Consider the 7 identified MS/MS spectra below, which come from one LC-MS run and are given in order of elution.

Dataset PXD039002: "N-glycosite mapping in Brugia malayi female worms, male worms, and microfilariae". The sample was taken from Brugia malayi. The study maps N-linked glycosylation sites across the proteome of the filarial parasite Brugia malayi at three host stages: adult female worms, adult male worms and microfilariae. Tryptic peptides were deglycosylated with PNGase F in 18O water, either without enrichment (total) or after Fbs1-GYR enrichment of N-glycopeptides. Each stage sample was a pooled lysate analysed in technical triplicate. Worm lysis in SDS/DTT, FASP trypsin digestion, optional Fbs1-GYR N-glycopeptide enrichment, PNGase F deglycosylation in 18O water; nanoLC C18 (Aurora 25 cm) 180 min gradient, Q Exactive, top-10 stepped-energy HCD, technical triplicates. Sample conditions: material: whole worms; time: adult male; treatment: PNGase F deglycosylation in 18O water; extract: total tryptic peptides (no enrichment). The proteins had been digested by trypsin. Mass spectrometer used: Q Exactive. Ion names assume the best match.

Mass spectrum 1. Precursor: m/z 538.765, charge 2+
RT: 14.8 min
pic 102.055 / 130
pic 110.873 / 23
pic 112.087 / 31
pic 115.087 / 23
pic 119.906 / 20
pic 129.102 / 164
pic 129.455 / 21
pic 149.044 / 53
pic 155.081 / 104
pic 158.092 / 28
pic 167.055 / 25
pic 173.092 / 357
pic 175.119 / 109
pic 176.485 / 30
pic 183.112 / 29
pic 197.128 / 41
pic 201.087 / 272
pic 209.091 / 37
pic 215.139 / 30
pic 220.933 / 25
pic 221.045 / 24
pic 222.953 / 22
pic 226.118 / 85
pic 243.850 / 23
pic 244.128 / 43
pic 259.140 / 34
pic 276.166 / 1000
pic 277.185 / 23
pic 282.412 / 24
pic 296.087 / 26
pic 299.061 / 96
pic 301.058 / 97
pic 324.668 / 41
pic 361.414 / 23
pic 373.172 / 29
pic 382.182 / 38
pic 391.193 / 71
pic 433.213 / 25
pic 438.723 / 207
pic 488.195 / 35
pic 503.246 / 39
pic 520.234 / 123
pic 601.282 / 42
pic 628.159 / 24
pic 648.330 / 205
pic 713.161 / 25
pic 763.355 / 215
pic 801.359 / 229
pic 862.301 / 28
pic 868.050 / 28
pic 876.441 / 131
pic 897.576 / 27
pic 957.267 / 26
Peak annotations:
- 102.055: E immonium
- 112.087: R-NH3 immonium
- 158.092: y1-NH3
- 173.092: a2
- 175.119: y1
- 201.087: b2
- 244.128: int DK
- 259.140: y2-NH3
- 276.166: y2
- 324.668: y5^2
- 373.172: y6-H2O^2
- 382.182: y6^2
- 391.193: y3
- 438.723: y7^2
- 488.195: int DKED
- 503.246: y8^2
- 520.234: y4
- 648.330: y5
- 763.355: y6
- 801.359: b7
- 876.441: y7
Sequences that fit: {"AELDKEDTR": "almost certain"}
Chemical formula: C43H73N13O19
Residues the ladder does not order: none

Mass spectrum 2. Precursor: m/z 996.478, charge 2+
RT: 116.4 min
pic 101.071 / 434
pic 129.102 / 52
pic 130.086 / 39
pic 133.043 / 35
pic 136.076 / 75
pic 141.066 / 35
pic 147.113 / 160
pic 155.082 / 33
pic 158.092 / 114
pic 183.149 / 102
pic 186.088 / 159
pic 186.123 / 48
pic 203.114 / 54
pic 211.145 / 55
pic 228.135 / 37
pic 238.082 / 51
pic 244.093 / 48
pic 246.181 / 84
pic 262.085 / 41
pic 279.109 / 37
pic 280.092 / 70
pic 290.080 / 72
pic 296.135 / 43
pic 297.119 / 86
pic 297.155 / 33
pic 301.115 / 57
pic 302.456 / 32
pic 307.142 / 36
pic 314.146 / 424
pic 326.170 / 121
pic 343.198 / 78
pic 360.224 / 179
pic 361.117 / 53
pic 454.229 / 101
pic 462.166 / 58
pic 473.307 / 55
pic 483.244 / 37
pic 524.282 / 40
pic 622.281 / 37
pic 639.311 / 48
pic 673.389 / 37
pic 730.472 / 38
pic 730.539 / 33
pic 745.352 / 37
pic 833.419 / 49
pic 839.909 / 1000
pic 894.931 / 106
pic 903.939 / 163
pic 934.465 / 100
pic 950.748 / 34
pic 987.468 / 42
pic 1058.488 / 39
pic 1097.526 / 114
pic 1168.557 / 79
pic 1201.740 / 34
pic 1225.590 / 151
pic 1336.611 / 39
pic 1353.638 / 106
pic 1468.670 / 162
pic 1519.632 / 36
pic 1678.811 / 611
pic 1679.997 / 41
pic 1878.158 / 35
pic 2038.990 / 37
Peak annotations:
- 101.071: Q immonium
- 129.102: y1-H2O
- 130.086: y1-NH3
- 133.043: C(cam) immonium
- 136.076: Y immonium
- 147.113: y1
- 158.092: a2
- 183.149: int PL-CO
- 186.088: b2
- 211.145: int PL
- 228.135: int IN
- 244.093: int DQ
- 246.181: y2
- 262.085: int TC[Carbamidomethyl]
- 290.080: int C[Carbamidomethyl]E
- 296.135: b3-H2O
- 297.119: b3-NH3
- 297.155: int AQP
- 301.115: int DQG
- 314.146: b3
- 326.170: int PLD
- 343.198: y3-NH3
- 360.224: y3
- 361.117: int C[Carbamidomethyl]EA
- 454.229: int QPLD
- 462.166: int TC[Carbamidomethyl]EA
- 473.307: y4
- 524.282: b5
- 622.281: b6-NH3
- 639.311: b6
- 673.389: y6
- 833.419: y7
- 839.909: y15^2
- 894.931: y16-H2O^2
- 903.939: y16^2
- 934.465: y8
- 987.468: parent-H2O^2
- 1058.488: b10
- 1097.526: y9
- 1168.557: y10
- 1225.590: y11
- 1336.611: y12-NH3
- 1353.638: y12
- 1468.670: y13
- 1519.632: b14
- 1678.811: y15
Sequences that fit: {"NAQPLDQGAYTC[Carbamidomethyl]EAINVK": "almost certain"}
Chemical formula: C84H134N24O30S
Residues the ladder does not order: N1-A2, P4-L5, E13-A14

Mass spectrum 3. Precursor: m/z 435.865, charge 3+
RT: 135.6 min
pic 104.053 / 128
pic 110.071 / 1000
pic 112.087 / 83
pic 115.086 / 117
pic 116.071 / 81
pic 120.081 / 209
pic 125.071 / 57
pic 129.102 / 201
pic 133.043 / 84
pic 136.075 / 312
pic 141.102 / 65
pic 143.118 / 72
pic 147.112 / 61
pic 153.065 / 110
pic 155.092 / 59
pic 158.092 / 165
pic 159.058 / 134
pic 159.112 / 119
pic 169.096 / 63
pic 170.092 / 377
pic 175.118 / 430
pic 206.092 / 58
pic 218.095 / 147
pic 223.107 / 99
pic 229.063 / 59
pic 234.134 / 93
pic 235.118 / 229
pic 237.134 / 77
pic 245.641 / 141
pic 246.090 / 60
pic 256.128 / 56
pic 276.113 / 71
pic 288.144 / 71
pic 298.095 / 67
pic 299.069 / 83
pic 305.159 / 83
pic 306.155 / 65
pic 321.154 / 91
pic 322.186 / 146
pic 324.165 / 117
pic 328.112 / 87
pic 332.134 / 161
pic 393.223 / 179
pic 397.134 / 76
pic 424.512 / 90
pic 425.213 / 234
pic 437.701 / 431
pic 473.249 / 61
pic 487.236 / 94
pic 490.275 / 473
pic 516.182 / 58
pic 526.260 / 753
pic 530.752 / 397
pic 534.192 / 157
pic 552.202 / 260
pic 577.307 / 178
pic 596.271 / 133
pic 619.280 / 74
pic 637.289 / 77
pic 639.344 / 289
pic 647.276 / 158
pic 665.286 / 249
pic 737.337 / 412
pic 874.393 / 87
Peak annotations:
- 104.053: M immonium
- 110.071: H immonium
- 112.087: R-NH3 immonium
- 120.081: F immonium
- 133.043: C(cam) immonium
- 141.102: int PA-CO
- 158.092: y1-NH3
- 169.096: int PA
- 175.118: y1
- 218.095: a2
- 229.063: b2-NH3
- 237.134: int VH
- 245.641: y4^2
- 246.090: b2
- 256.128: int SPA
- 298.095: int HC[Carbamidomethyl]
- 305.159: y2-NH3
- 306.155: int SVH-H2O
- 322.186: y2
- 324.165: int SVH
- 393.223: y3
- 437.701: y7^2
- 473.249: y4-NH3
- 487.236: y8^2
- 490.275: y4
- 530.752: y9^2
- 577.307: y5
- 596.271: y10^2
- 737.337: y6
- 874.393: y7
Sequences that fit: {"NMSVHC[Carbamidomethyl]SPAFR": "almost certain"}
Chemical formula: C54H84N18O16S2
Residues the ladder does not order: none
Probably co-isolated: HPDDSIITSYR, 3+, precursor 435.21. Ions: b2 235.118, y3 425.213, y4 526.260, b5 552.202, y5 639.344, b6 665.286

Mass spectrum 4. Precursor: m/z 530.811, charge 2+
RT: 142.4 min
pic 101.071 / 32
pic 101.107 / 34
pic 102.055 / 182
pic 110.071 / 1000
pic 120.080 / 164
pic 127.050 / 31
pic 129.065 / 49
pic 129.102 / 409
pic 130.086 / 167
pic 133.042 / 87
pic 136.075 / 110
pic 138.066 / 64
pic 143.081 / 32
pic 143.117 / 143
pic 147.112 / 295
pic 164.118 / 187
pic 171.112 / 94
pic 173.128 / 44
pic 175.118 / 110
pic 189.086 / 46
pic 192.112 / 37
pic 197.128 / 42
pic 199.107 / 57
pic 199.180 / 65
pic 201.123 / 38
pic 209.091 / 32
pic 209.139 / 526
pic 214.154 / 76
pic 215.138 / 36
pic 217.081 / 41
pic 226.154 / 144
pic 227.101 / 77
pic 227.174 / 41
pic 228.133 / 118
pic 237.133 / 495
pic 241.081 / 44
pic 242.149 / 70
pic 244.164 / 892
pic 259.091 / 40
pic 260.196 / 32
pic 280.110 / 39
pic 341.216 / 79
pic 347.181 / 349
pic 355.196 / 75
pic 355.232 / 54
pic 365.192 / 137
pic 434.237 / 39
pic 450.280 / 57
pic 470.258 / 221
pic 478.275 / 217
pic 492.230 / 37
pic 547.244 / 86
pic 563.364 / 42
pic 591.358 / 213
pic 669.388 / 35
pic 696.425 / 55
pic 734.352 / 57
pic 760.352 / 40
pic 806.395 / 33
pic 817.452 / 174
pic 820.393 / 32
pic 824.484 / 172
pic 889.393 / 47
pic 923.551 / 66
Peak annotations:
- 101.071: Q immonium
- 101.107: K immonium
- 102.055: E immonium
- 110.071: H immonium
- 129.102: y1-H2O
- 130.086: y1-NH3
- 147.112: y1
- 199.107: int PE-CO
- 199.180: int II-CO
- 209.091: int PE-H2O
- 209.139: a2
- 214.154: int QI-CO
- 226.154: y2-H2O
- 227.101: int PE
- 227.174: int II
- 228.133: int VQ
- 237.133: b2
- 242.149: int QI
- 244.164: y2
- 341.216: int VQI
- 347.181: b3-H2O
- 355.196: y3-H2O
- 355.232: int QII
- 365.192: b3
- 450.280: a4
- 470.258: y4
- 478.275: b4
- 563.364: a5
- 591.358: b5
- 696.425: y6
- 817.452: b7
- 824.484: y7
- 923.551: y8
Sequences that fit: {"HVQIIPEPK": "almost certain"}
Chemical formula: C49H81N13O13
Residues the ladder does not order: P6-E7

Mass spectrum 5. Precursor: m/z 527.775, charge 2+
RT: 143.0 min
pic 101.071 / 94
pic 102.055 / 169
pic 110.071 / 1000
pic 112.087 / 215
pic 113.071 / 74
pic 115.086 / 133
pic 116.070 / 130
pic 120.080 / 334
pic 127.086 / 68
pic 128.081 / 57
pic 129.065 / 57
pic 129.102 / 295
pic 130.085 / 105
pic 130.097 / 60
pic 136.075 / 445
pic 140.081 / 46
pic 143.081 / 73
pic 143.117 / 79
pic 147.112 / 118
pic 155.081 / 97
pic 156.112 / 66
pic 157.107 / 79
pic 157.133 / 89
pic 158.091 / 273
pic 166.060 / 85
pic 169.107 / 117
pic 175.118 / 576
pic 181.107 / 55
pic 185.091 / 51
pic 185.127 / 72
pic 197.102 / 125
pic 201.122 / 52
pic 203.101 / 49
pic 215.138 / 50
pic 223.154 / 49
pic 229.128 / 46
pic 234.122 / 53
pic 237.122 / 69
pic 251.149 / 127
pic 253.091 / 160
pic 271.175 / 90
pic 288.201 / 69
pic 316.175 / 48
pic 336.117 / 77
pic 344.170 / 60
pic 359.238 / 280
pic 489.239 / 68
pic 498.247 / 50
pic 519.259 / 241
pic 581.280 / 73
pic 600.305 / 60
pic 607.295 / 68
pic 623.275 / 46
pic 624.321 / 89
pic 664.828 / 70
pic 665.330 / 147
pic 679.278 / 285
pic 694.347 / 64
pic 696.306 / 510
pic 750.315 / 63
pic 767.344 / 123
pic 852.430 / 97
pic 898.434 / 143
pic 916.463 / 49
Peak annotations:
- 112.087: R-NH3 immonium
- 120.080: F immonium
- 136.075: Y immonium
- 157.107: y1-H2O
- 157.133: int AL-CO
- 158.091: y1-NH3
- 175.118: y1
- 185.127: int AL
- 197.102: b2-NH3
- 271.175: y2-NH3
- 288.201: y2
- 336.117: int YGD
- 344.170: b3-NH3
- 359.238: y3
- 519.259: parent-NH3^2
- 581.280: b5
- 679.278: b6-NH3
- 694.347: y6
- 696.306: b6
- 750.315: b7-NH3
- 767.344: b7
- 898.434: y8
Sequences that fit: {"RGFYGDALR": "almost certain"}
Chemical formula: C47H71N15O13
Residues the ladder does not order: G2-F3, Y4-G5

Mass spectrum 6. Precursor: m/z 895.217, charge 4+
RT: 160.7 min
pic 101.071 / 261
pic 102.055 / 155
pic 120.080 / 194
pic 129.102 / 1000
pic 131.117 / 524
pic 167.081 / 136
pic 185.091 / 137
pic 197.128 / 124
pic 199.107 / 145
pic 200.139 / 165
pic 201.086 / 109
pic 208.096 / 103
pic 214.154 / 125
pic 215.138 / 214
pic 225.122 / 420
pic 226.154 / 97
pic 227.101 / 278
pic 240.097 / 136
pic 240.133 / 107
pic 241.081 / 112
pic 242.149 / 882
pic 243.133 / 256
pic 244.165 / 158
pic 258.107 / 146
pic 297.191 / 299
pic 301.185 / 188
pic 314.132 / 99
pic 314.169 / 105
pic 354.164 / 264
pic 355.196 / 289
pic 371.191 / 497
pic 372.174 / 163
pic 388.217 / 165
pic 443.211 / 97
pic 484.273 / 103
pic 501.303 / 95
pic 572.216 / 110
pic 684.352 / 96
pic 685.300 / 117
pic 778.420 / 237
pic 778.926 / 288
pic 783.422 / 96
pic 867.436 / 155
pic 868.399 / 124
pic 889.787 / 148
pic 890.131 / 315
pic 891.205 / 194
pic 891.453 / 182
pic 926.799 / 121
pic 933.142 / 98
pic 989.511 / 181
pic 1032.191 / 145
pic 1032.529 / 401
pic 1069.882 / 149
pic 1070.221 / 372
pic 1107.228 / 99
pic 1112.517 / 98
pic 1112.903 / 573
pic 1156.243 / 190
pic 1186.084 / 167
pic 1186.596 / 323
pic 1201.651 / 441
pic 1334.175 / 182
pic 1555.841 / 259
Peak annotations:
- 101.071: Q immonium
- 102.055: E immonium
- 120.080: F immonium
- 129.102: y1-H2O
- 214.154: a2
- 225.122: b2-NH3
- 226.154: y2-H2O
- 242.149: b2
- 244.165: y2
- 297.191: int PAK
- 301.185: y3
- 314.132: int PSE
- 314.169: int IEA
- 354.164: b3-NH3
- 355.196: int PEK
- 371.191: b3
- 372.174: int EIE
- 388.217: y4
- 443.211: int EIEA
- 484.273: b4
- 501.303: y5
- 572.216: int PSEEE
- 684.352: b6
- 685.300: int PSEEEL
- 778.420: y14^2
- 778.926: y14^2 isotope
- 783.422: b7
- 889.787: y24^3
- 1032.191: y28^3
- 1032.529: y28^3 isotope
- 1069.882: y29^3
- 1070.221: y29^3 isotope
- 1112.903: y30^3
- 1186.084: y21^2
- 1186.596: y21^2 isotope
- 1201.651: y11
- 1334.175: y24^2
- 1555.841: y14
Sequences that fit: {"IQEIEAVQPAKPSEEELMPEKPSFIQQLSGPK": "highly likely"}
Chemical formula: C159H257N39O52S
Residues the ladder does not order: I1-Q2, E5-A6, P9-K11, P12-M18, P19-K21, P22-Q27, P31-K32

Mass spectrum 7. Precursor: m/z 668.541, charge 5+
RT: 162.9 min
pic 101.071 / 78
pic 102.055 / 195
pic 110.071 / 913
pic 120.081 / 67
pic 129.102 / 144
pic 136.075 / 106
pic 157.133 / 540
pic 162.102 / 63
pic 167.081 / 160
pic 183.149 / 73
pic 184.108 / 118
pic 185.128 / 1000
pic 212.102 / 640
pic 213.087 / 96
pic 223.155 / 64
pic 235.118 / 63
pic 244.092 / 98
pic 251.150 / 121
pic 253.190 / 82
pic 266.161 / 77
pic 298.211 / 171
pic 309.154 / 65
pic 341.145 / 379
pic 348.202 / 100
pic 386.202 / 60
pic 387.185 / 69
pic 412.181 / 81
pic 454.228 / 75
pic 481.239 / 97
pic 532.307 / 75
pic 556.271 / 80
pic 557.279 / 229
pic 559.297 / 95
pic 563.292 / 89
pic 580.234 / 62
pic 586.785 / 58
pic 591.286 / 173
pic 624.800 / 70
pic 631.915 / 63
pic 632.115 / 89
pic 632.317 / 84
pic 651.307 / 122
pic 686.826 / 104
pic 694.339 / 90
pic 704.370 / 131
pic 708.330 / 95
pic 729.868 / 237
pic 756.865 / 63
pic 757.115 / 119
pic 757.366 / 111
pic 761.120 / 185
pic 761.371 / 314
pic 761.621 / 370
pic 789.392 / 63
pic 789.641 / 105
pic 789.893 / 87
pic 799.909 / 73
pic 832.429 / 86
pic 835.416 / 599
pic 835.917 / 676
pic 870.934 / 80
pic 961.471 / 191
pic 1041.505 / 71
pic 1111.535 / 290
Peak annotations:
- 101.071: Q immonium
- 102.055: E immonium
- 110.071: H immonium
- 129.102: y1-H2O
- 157.133: a2
- 184.108: int PN-CO
- 185.128: b2
- 212.102: int PN
- 213.087: int PD
- 223.155: int IH-CO
- 235.118: int HP
- 244.092: int DQ
- 251.150: int IH
- 266.161: int HK
- 298.211: b3
- 309.154: int PNP
- 341.145: int PDQ
- 348.202: int PLH
- 386.202: y3-H2O
- 387.185: y3-NH3
- 412.181: int PNEA
- 454.228: int LPDQ
- 532.307: y4
- 556.271: y9^2
- 557.279: y14^3
- 559.297: int PNPLH
- 580.234: int PESEH
- 591.286: int PDQIH
- 624.800: y10^2
- 694.339: y18^3
- 704.370: int PDQIHI
- 708.330: int PESEHK
- 729.868: y12^2
- 799.909: b14^2
- 870.934: y15^2
- 1111.535: y9
Sequences that fit: {"IALPDQIHIQEPNEAPNPLHPESEHKQEK": "highly likely"}
Chemical formula: C146H228N42O48
Residues the ladder does not order: I1-A2, P4-E11, P12-E14, P16-N17, P18-L19, P21-H25, K26-K29